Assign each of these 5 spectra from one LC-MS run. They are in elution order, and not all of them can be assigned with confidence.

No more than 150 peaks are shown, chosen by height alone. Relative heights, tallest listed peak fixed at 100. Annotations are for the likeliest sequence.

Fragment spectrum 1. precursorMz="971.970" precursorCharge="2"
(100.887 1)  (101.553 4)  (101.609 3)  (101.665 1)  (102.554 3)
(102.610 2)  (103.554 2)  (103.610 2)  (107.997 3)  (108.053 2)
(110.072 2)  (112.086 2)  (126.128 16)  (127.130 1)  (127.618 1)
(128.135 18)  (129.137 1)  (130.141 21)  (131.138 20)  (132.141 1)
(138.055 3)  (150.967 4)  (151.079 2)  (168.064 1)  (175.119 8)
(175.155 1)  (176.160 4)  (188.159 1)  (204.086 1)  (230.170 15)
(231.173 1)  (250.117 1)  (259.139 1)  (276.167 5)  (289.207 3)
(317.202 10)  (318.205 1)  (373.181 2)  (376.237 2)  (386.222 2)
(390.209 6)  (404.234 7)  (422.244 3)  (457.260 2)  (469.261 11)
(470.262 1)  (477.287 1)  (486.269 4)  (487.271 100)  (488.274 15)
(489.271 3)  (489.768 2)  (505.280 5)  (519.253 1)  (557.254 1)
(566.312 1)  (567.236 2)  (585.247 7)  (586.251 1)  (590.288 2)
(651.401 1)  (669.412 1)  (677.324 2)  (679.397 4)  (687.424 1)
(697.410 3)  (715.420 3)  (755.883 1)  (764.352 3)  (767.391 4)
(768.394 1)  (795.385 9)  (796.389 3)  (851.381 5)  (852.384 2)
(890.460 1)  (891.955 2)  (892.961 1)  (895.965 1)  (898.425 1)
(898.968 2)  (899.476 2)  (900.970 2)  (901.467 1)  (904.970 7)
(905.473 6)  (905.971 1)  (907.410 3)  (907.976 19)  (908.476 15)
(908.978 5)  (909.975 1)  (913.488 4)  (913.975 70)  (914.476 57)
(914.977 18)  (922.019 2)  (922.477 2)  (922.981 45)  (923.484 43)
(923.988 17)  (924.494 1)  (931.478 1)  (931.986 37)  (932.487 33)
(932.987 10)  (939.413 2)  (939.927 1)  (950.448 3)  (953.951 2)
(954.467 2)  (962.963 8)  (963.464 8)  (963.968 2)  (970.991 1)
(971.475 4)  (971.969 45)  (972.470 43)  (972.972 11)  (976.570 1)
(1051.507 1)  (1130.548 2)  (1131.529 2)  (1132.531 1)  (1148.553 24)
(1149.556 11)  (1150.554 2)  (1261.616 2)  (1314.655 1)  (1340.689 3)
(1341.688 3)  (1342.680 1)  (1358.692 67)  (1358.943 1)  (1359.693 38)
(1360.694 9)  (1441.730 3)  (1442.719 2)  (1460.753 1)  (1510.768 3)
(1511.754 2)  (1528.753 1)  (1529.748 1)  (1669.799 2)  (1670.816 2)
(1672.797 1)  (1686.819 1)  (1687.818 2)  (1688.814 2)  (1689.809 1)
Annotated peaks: 487.271 (b3-H3PO4) | 1358.692 (y13) | 971.969 (precursor++) | 922.981 (precursor-H3PO4++) | 923.484 (precursor-H3PO4++ isotope) | 972.470 (precursor++ isotope) | 1359.693 (y13 isotope) | 1148.553 (y11) | 130.141 (tag reporter) | 131.138 (tag reporter) | 128.135 (tag reporter) | 923.988 (precursor-H3PO4++ 2nd isotope) | 126.128 (tag reporter) | 488.274 (b3-H3PO4 isotope) | 230.170 (intact tag) | 972.972 (precursor++ 2nd isotope) | 1149.556 (y11 isotope) | 317.202 (b1) | 795.385 (b5) | 1360.694 (y13 2nd isotope) | 963.464 (precursor-H2O++ isotope) | 175.119 (y1) | 962.963 (precursor-H2O++) | 585.247 (b3) | 404.234 (b2) | 390.209 (y3) | 851.381 (y8) | 276.167 (y2) | 767.391 (a5) | 1341.688 (y13-H2O isotope) | 1340.689 (y13-H2O) | 289.207 (a1) | 697.410 (b5-H3PO4) | 950.448 (y9) | 1441.730 (y14-H3PO4) | 764.352 (y7) | 796.389 (b5 isotope) | 1130.548 (y11-H2O) | 1131.529 (y11-NH3) | 963.968 (precursor-H2O++ 2nd isotope) | 376.237 (a2) | 567.236 (b3-H2O) | 373.181 (y3-NH3) | 386.222 (b2-H2O) | 852.384 (y8 isotope) | 677.324 (y6) | 1150.554 (y11 2nd isotope) | 590.288 (y5) | 112.086 (imm. R-NH3) | 519.253 (y4) | 129.137 (tag reporter) | 231.173 (intact tag isotope) | 1051.507 (y10) | 557.254 (a3) | 259.139 (y2-NH3) | 318.205 (b1 isotope) | 1528.753 (y15-H3PO4) | 586.251 (b3 isotope) | 127.130 (tag reporter) | 1529.748 (y15-H3PO4 isotope) | 1132.531 (y11-NH3 isotope) | 924.494 (precursor-H3PO4++ 3rd isotope) | 132.141 (tag reporter isotope) | 768.394 (a5 isotope)
Suggested sequence: [+229.1629]-SST[+79.9663]PLPTVSSSAENTR
Posterior probability: 99%
Other possibilities: -
Calculated monoisotopic mass: 1941.9248 Da; Residues the ladder does not order: P4-L5

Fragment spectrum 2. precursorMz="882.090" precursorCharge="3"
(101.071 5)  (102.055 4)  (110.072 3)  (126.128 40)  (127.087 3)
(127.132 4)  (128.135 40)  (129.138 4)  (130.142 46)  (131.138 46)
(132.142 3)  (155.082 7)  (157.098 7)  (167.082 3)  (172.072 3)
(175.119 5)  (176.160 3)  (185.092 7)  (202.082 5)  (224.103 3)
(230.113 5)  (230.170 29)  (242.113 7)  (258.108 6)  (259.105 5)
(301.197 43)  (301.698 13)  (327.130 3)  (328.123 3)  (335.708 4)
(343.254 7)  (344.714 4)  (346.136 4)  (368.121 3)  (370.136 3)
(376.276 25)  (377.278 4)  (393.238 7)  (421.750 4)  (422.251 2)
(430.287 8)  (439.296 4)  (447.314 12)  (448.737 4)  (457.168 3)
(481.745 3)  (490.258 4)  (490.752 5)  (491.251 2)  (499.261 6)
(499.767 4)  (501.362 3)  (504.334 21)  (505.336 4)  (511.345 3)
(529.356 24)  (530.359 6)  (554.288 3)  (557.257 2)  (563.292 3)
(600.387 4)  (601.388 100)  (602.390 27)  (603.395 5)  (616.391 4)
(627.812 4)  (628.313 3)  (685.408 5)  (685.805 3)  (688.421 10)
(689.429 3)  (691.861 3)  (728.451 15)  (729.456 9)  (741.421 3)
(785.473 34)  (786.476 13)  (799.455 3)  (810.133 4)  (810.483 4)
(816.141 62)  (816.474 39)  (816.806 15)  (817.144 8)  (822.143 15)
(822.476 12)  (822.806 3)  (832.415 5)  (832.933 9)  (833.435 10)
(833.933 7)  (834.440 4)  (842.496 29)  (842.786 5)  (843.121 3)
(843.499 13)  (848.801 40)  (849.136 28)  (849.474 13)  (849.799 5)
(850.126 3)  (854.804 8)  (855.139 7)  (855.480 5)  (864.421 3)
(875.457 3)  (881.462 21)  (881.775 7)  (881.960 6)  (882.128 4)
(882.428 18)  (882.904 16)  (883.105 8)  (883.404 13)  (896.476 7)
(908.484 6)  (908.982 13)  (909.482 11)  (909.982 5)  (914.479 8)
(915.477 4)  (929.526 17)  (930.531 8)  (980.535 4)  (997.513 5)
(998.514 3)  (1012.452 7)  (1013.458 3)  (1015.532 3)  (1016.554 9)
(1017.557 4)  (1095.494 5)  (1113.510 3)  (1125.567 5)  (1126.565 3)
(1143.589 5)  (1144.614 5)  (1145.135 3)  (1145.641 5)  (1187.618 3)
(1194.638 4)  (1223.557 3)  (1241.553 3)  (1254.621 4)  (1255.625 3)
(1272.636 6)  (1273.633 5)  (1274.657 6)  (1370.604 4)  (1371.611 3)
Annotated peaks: 601.388 (y4) | 130.142 (tag reporter) | 131.138 (tag reporter) | 301.197 (y4++) | 126.128 (tag reporter) | 128.135 (tag reporter) | 785.473 (y6) | 230.170 (intact tag) | 842.496 (y7) | 602.390 (y4 isotope) | 376.276 (y1) | 529.356 (b3) | 504.334 (y3) | 929.526 (y8) | 301.698 (y4++ isotope) | 786.476 (y6 isotope) | 843.499 (y7 isotope) | 447.314 (y2) | 688.421 (y5) | 1016.554 (y9) | 930.531 (y8 isotope) | 430.287 (b2) | 914.479 (b7-H3PO4) | 393.238 (y6++) | 157.098 (internal-PS-CO) | 1012.452 (b7) | 185.092 (internal-PS) | 242.113 (internal-SGP) | 343.254 (b1) | 155.082 (internal-GP) | 1274.657 (y12) | 530.359 (b3 isotope) | 258.108 (internal-QE) | 1272.636 (b10-H3PO4) | 259.105 (internal-SGN) | 603.395 (y4 2nd isotope) | 685.408 (b5-H3PO4) | 1143.589 (b9-H3PO4) | 202.082 (internal-NS) | 1095.494 (b8-H2O) | 230.113 (internal-TQ) | 1273.633 (b10-H3PO4 isotope) | 101.071 (imm. Q) | 1370.604 (b10) | 505.336 (y3 isotope) | 127.132 (tag reporter) | 616.391 (b4) | 377.278 (y1 isotope) | 335.708 (y5-H2O++) | 102.055 (imm. E) | 421.750 (y7++) | 1017.557 (y9 isotope) | 344.714 (y5++) | 129.138 (tag reporter) | 915.477 (b7-H3PO4 isotope) | 346.136 (internal-SGNS) | 1187.618 (y11) | 1371.611 (b10 isotope) | 799.455 (b6-H3PO4) | 1015.532 (b8-H3PO4) | 1113.510 (b8) | 1223.557 (b9-H2O) | 127.087 (internal-GP-CO) | 172.072 (internal-GN) | 689.429 (y5 isotope) | 511.345 (b3-H2O) | 1241.553 (b9) | 501.362 (a3) | 1013.458 (b7 isotope) | 224.103 (internal-SGP-H2O) | 167.082 (internal-PS-H2O) | 132.142 (tag reporter isotope) | 422.251 (y7++ isotope)
Suggested sequence: [+229.1629]-LSVSS[+79.9663]NDTQESGNSSGPSPGAK[+229.1629]
Posterior probability: 95%
Other possibilities: -
Calculated monoisotopic mass: 2643.2431 Da; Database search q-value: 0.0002; Residues the ladder does not order: S5-D7, G12-N13

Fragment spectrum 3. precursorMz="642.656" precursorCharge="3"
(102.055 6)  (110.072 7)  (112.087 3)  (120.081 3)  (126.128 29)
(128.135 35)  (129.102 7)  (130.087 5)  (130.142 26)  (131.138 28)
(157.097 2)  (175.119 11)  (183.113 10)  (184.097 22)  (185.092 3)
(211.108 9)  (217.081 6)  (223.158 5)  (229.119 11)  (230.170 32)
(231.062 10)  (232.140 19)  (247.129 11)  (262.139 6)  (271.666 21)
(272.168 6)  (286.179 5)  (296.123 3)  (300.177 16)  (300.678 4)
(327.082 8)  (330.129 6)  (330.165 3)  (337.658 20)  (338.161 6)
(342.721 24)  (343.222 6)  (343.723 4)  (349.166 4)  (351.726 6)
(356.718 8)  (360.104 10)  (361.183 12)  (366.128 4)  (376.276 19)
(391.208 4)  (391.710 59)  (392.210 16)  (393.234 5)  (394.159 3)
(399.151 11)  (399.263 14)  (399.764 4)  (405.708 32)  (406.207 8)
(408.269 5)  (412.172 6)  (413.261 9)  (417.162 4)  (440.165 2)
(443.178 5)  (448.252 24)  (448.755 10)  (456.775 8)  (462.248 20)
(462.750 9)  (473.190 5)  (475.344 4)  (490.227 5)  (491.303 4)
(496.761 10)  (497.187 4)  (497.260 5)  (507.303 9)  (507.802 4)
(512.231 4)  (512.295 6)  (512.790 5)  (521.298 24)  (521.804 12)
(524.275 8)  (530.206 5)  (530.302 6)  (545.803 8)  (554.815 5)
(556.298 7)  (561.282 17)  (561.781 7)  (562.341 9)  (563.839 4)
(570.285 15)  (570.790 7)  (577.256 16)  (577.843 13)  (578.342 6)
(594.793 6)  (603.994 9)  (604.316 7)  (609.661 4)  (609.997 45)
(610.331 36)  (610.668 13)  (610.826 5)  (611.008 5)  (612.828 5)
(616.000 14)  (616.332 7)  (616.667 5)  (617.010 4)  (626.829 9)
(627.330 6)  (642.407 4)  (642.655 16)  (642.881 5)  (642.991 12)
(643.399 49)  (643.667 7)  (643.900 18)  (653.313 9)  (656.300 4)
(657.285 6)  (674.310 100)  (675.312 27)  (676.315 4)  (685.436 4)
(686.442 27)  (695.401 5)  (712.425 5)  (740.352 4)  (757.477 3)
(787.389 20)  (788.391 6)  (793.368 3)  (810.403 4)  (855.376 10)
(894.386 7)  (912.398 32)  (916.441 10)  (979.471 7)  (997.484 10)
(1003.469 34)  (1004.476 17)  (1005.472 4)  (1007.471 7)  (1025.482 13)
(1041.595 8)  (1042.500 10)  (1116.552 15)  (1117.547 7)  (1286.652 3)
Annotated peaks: 674.310 (y6) | 609.997 (precursor-H3PO4+++) | 610.331 (precursor-H3PO4+++ isotope) | 128.135 (tag reporter) | 1003.469 (y9) | 230.170 (intact tag) | 405.708 (b5++) | 126.128 (tag reporter) | 131.138 (tag reporter) | 675.312 (y6 isotope) | 130.142 (tag reporter) | 521.298 (b8-H3PO4++) | 271.666 (b3-H3PO4++) | 337.658 (y6++) | 787.389 (y7) | 462.248 (b6++) | 232.140 (y2) | 561.282 (b8-H2O++) | 1004.476 (y9 isotope) | 300.177 (b4-H3PO4++) | 577.256 (y5) | 642.655 (precursor+++) | 1116.552 (y10) | 570.285 (b8++) | 577.843 (b9-H3PO4++) | 610.668 (precursor-H3PO4+++ 2nd isotope) | 642.991 (precursor+++ isotope) | 521.804 (b8-H3PO4++ isotope) | 361.183 (y3) | 175.119 (y1) | 496.761 (b7-H2O++) | 916.441 (y8) | 413.261 (b6-H3PO4++) | 626.829 (b9++) | 462.750 (b6++ isotope) | 356.718 (b5-H3PO4++) | 406.207 (b5++ isotope) | 456.775 (b7-H3PO4++) | 1041.595 (b8-H3PO4) | 570.790 (b8++ isotope) | 561.781 (b8-H2O++ isotope) | 1117.547 (y10 isotope) | 102.055 (imm. E) | 578.342 (b9-H3PO4++ isotope) | 788.391 (y7 isotope) | 338.161 (y6++ isotope) | 657.285 (y6-NH3) | 627.330 (b9++ isotope) | 217.081 (internal-SE) | 272.168 (b3-H3PO4++ isotope) | 497.260 (b7-H2O++ isotope) | 490.227 (y4) | 443.178 (internal-PSEE) | 712.425 (b5-H3PO4) | 676.315 (y6 2nd isotope) | 1005.472 (y9 2nd isotope) | 300.678 (b4-H3PO4++ isotope) | 656.300 (y6-H2O) | 349.166 (b4++) | 810.403 (b5) | 1286.652 (y12) | 330.165 (internal-ISE) | 185.092 (internal-PS) | 112.087 (imm. R-NH3) | 157.097 (internal-PS-CO)
Suggested sequence: [+229.1629]-RSS[+79.9663]GLISELPSEEGR
Posterior probability: 70%
Other possibilities: [+229.1629]-RS[+79.9663]SGLISELPSEEGR [25%]
Too few site-determining ions to place the modification firmly.

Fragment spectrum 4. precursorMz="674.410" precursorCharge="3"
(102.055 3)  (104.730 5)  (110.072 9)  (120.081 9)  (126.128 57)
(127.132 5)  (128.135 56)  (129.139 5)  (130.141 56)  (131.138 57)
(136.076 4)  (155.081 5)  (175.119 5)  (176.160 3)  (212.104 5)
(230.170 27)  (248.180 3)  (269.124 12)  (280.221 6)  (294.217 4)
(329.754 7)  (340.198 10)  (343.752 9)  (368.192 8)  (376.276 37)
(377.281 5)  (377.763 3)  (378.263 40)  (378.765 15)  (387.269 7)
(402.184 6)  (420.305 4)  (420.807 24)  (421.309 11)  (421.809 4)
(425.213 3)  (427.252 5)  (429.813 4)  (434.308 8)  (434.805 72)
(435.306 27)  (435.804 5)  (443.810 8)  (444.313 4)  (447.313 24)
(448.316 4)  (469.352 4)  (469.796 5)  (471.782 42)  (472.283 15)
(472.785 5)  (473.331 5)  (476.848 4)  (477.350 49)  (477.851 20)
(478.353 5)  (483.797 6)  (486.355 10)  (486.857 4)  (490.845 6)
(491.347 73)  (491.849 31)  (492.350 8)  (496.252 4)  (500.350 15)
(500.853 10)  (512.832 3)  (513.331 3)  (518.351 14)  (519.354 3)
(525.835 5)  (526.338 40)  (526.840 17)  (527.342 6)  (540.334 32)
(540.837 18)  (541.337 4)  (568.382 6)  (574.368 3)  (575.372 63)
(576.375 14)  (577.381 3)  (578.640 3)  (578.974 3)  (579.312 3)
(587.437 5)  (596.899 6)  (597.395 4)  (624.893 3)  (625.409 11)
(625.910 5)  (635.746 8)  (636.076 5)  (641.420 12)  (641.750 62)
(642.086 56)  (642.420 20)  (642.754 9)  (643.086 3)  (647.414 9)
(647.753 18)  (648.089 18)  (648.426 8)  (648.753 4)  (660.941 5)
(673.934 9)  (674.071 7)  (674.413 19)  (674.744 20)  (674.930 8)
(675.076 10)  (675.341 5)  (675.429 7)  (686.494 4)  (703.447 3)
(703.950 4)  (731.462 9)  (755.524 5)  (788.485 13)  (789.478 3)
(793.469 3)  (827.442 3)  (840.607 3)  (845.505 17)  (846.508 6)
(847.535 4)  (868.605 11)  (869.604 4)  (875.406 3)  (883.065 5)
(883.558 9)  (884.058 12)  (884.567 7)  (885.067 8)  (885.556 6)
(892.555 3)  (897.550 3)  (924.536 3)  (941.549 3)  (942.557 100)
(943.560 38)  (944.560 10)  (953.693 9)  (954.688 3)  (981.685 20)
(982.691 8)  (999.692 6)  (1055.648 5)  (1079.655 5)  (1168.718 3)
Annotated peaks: 942.557 (y9) | 491.347 (b5-H3PO4++) | 434.805 (b4-H3PO4++) | 575.372 (y4) | 641.750 (precursor-H3PO4+++) | 126.128 (tag reporter) | 131.138 (tag reporter) | 642.086 (precursor-H3PO4+++ isotope) | 128.135 (tag reporter) | 130.141 (tag reporter) | 471.782 (y9++) | 378.263 (b3-H3PO4++) | 943.560 (y9 isotope) | 376.276 (y1) | 540.334 (b5++) | 491.849 (b5-H3PO4++ isotope) | 230.170 (intact tag) | 435.306 (b4-H3PO4++ isotope) | 447.313 (y2) | 642.420 (precursor-H3PO4+++ 2nd isotope) | 981.685 (b5-H3PO4) | 674.744 (precursor+++ isotope) | 674.413 (precursor+++) | 540.837 (b5++ isotope) | 845.505 (y8) | 472.283 (y9++ isotope) | 378.765 (b3-H3PO4++ isotope) | 576.375 (y4 isotope) | 518.351 (y3) | 788.485 (y7) | 269.124 (internal-PGGG) | 625.409 (b9-H3PO4++) | 868.605 (b4-H3PO4) | 675.076 (precursor+++ 2nd isotope) | 944.560 (y9 2nd isotope) | 343.752 (b2++) | 642.754 (precursor-H3PO4+++ 3rd isotope) | 731.462 (y6) | 982.691 (b5-H3PO4 isotope) | 368.192 (internal-PGGGV) | 492.350 (b5-H3PO4++ 2nd isotope) | 568.382 (b7-H3PO4++) | 846.508 (y8 isotope) | 483.797 (b4++) | 596.899 (b8-H3PO4++) | 127.132 (tag reporter) | 625.910 (b9-H3PO4++ isotope) | 212.104 (internal-PGG) | 377.281 (y1 isotope) | 755.524 (b3-H3PO4) | 472.785 (y9++ 2nd isotope) | 129.139 (tag reporter) | 1055.648 (y10) | 427.252 (b3++) | 1079.655 (b5) | 155.081 (internal-PG) | 435.804 (b4-H3PO4++ 2nd isotope) | 294.217 (b1++) | 869.604 (b4-H3PO4 isotope) | 703.950 (b11-H3PO4++ isotope) | 686.494 (b2) | 448.316 (y2 isotope) | 541.337 (b5++ 2nd isotope) | 597.395 (b8-H3PO4++ isotope) | 577.381 (y4 2nd isotope) | 519.354 (y3 isotope) | 1168.718 (y11) | 703.447 (b11-H3PO4++) | 425.213 (internal-PGGGVG)
Suggested sequence: [+229.1629]-K[+229.1629]VS[+79.9663]LLPGGGVGAAK[+229.1629]
Posterior probability: 99%
Other possibilities: -
Calculated monoisotopic mass: 2020.2054 Da; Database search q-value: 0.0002; Residues the ladder does not order: G9-V10

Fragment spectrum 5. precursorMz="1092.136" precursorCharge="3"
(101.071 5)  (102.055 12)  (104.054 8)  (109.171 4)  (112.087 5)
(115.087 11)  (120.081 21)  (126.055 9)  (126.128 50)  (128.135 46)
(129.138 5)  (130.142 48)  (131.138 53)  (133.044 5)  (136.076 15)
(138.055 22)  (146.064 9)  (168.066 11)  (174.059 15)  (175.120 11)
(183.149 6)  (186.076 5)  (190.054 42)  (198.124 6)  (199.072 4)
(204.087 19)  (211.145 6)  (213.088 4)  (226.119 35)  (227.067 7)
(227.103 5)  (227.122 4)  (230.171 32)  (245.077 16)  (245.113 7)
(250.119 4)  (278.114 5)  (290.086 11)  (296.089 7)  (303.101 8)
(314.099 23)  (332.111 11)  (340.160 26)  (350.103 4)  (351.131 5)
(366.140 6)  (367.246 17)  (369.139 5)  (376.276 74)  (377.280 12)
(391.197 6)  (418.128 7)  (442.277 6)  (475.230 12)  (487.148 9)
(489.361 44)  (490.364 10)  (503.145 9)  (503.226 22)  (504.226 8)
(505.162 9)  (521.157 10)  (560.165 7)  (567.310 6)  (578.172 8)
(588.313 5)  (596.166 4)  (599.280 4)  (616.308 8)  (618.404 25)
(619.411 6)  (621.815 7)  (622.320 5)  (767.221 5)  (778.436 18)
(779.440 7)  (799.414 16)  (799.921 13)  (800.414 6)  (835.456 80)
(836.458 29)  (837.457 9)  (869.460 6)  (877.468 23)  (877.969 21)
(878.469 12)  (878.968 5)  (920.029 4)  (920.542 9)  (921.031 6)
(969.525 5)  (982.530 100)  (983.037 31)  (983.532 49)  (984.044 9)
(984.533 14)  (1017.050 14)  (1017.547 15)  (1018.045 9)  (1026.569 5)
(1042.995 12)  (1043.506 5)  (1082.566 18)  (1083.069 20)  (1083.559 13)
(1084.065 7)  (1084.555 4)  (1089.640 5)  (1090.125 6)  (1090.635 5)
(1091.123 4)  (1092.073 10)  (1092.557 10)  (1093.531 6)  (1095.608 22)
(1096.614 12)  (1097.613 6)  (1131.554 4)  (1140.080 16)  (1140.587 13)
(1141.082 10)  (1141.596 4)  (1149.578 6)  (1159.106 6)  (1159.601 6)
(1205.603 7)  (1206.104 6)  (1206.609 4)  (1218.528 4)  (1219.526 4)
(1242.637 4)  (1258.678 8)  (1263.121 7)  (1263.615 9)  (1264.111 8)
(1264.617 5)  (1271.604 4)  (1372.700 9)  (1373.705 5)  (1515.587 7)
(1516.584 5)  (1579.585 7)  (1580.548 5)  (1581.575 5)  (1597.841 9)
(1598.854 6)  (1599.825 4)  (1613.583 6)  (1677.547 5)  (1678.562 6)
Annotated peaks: 982.530 (y6) | 835.456 (y5) | 376.276 (y1) | 131.138 (tag reporter) | 126.128 (tag reporter) | 983.532 (y6 isotope) | 130.142 (tag reporter) | 128.135 (tag reporter) | 489.361 (y2) | 226.119 (internal-PQ) | 230.171 (intact tag) | 836.458 (y5 isotope) | 340.160 (internal-PQN) | 618.404 (y3) | 877.468 (y12++) | 314.099 (internal-EDS-H2O) | 1095.608 (y7) | 503.226 (internal-PQNY) | 877.969 (y12++ isotope) | 120.081 (imm. F) | 1083.069 (y16-H3PO4++ isotope) | 778.436 (y4) | 1082.566 (y16-H3PO4++) | 367.246 (internal-PLR) | 245.077 (internal-ED) | 799.414 (y11++) | 1140.080 (y17-H3PO4++) | 136.076 (imm. Y) | 174.059 (b1) | 1017.547 (y15-H3PO4++ isotope) | 1017.050 (y15-H3PO4++) | 984.533 (y6 2nd isotope) | 1140.587 (y17-H3PO4++ isotope) | 799.921 (y11++ isotope) | 102.055 (imm. E) | 377.280 (y1 isotope) | 878.469 (y12++ 2nd isotope) | 1096.614 (y7 isotope) | 332.111 (internal-EDS) | 1141.082 (y17-H3PO4++ 2nd isotope) | 490.364 (y2 isotope) | 487.148 (b4-H2O) | 1018.045 (y15-H3PO4++ 2nd isotope) | 1263.615 (y19-H3PO4++ isotope) | 505.162 (b4) | 837.457 (y5 2nd isotope) | 146.064 (a1) | 1597.841 (y11) | 1264.111 (y19-H3PO4++ 2nd isotope) | 1258.678 (y8) | 504.226 (internal-PQNY isotope) | 303.101 (b2) | 616.308 (internal-PQNYL) | 104.054 (imm. M) | 1205.603 (y18-H3PO4++) | 1579.585 (b13-H3PO4) | 227.067 (internal-ED-H2O) | 418.128 (b3) | 779.440 (y4 isotope) | 1263.121 (y19-H3PO4++) | 391.197 (internal-NYL) | 1097.613 (y7 2nd isotope) | 1206.104 (y18-H3PO4++ isotope) | 619.411 (y3 isotope) | 211.145 (internal-PL) | 198.124 (internal-PQ-CO) | 183.149 (internal-PL-CO) | 1598.854 (y11 isotope) | 1264.617 (y19-H3PO4++ 3rd isotope) | 129.138 (tag reporter) | 133.044 (imm. C(cam)) | 112.087 (imm. R-NH3) | 278.114 (internal-NY) | 878.968 (y12++ 3rd isotope) | 101.071 (imm. Q) | 767.221 (b6) | 1131.554 (y16++) | 1206.609 (y18-H3PO4++ 2nd isotope) | 250.119 (internal-NY-CO) | 350.103 (internal-DSM[+15.9949]) | 227.122 (internal-PQ isotope)
Suggested sequence: [+42.0106]-MEDSM[+15.9949]DMDMS[+79.9663]PLRPQNYLFGC[+57.0215]ELK[+229.1629]
Posterior probability: 95%
Other possibilities: -
Calculated monoisotopic mass: 3273.3765 Da; Residues the ladder does not order: M5-D6, M7-D8, M9-L12, P14-N16

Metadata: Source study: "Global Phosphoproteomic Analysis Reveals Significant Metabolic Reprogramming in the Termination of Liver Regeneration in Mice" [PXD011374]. The sample analysed here came from Mus musculus. Conditions of this sample: material: liver; extract: phosphopeptides (IMAC enrichment). Digestion of the proteins employed trypsin. Instrument = Q Exactive Plus; fragmentation = HCD.